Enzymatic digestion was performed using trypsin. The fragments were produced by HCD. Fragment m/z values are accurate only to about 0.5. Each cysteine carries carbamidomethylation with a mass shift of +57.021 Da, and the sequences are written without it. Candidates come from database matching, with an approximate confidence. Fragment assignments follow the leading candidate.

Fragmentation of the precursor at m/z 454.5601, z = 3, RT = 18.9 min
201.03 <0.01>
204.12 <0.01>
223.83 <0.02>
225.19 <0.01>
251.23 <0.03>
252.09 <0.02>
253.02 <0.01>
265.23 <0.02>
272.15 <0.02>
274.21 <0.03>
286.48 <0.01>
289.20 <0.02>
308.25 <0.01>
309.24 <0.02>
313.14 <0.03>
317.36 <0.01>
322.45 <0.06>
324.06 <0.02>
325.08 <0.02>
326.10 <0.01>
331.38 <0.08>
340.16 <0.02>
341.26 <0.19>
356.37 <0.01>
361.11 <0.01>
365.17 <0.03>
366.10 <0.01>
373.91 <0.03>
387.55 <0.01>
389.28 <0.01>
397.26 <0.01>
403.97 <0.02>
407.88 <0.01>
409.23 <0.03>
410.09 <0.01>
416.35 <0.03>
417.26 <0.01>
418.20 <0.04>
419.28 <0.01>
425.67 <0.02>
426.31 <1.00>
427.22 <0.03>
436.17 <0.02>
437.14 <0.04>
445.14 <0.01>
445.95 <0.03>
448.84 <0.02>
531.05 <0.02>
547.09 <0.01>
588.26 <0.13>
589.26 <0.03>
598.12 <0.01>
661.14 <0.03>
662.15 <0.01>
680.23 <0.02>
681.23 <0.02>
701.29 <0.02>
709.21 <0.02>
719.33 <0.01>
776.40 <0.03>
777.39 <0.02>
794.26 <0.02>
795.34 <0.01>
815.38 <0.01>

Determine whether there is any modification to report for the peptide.
No, there is none to report.

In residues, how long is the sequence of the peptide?
13 residues in total.

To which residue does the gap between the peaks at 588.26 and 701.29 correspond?
The observed gap, 113.03, agrees with the residue mass of leucine or isoleucine (L/I), 113.08.

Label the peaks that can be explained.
{"289.20": "y2", "418.20": "y3", "588.26": "y5", "701.29": "y6", "274.21": "b6^2", "661.14": "b7", "416.35": "b9^2", "589.26": "y5 13C", "662.15": "b7 13C"}

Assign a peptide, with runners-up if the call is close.
HGGHGTNIGIENR
Match confidence: 99%

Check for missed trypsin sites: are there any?
There are none.